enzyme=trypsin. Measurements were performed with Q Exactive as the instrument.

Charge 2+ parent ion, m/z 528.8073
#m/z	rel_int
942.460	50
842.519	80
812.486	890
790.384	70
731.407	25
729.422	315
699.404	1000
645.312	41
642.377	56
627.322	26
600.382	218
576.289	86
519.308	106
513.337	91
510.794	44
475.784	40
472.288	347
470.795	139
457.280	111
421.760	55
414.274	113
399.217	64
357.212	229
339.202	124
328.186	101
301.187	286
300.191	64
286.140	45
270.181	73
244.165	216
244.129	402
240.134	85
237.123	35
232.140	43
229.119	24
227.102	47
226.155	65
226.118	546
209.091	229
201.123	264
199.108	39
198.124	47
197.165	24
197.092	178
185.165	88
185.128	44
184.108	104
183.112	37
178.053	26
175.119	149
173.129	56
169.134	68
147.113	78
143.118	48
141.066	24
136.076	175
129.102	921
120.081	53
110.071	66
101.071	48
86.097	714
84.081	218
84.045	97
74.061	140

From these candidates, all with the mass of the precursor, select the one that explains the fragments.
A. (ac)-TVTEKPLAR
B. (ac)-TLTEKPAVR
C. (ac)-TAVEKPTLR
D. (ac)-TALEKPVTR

The answer is (ac)-TALEKPVTR, option D. The counts of b and y ions that match are 3 for A, 3 for B, 4 for C and 8 for D.

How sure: 99%
Ion assignments: imm(T) at 74.061; imm(E-H2O) at 84.045; imm(K-NH3) at 84.081; imm(L/I) at 86.097; y(1) at 175.119; b(2)-H2O at 197.092; a(3) at 300.191; b(3) at 328.186; y(7)++ at 421.760; y(8)++ at 457.280; y(4) at 472.288; y(5) at 600.382; y(6) at 729.422; y(7) at 842.519